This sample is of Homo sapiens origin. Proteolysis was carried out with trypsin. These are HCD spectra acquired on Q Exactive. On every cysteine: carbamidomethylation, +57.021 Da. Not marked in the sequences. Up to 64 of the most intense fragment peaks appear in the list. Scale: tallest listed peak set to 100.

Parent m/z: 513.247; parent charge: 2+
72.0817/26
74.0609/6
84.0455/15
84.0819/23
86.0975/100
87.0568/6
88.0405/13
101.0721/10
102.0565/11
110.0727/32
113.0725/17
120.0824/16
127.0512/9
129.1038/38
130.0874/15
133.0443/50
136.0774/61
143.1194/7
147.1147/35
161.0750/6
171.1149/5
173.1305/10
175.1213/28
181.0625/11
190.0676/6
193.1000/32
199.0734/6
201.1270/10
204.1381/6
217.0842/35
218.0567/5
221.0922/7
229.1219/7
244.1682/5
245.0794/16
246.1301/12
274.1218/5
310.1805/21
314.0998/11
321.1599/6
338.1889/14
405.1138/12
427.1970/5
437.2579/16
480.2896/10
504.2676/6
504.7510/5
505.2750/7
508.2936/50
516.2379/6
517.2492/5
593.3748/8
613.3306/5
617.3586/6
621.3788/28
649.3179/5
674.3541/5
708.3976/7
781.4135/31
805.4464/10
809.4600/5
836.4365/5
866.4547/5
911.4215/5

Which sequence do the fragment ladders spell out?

The precursor is at m/z 513.247, its charge is 2+, and its neutral mass is 1024.479 Da.

Take water plus a proton (19.018) as the start and read the y series from the C-terminus:
y1 175.1213: +156.1035 = R
y2 338.1889: +163.0676 = Y
y3 437.2579: +99.0690 = V
y4 508.2936: +71.0357 = A
y5 621.3788: +113.0852 = L/I
y6 781.4135: +160.0347 = C(+57.02)
From the last y ion to the whole peptide (MH+): 244.07 = a gap that fits D + E, or M(+15.99) + P (order open)

In the b series, reading runs from the N-terminus and begins at a proton (1.007):
b2 245.0794: +244.0721 = a gap that fits D + E, or M(+15.99) + P (order open)
b3 405.1138: +160.0344 = C(+57.02)

So far the sequence reads [244.0721]CLAVYR, with masses in place of the unread parts. Leu and Ile weigh the same, so both are written L.

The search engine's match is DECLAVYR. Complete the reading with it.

The gap of 244.0721 is DE, calculated 244.070.
Its calculated mass is 1024.465 Da, and the precursor gives 1024.479.

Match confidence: very high, 99%
Peak identities: [(175.1213, "y(1)"), (338.1889, "y(2)"), (437.2579, "y(3)"), (508.2936, "y(4)"), (621.3788, "y(5)"), (781.4135, "y(6)"), (245.0794, "b(2)"), (405.1138, "b(3)"), (321.1599, "y(2)-NH3"), (88.0405, "a(1)"), (217.0842, "a(2)"), (143.1194, "internal AV-CO"), (171.1149, "internal AV"), (72.0817, "imm V"), (84.0455, "imm E-H2O"), (86.0975, "imm L/I"), (102.0565, "imm E"), (133.0443, "imm C(cam)"), (136.0774, "imm Y")]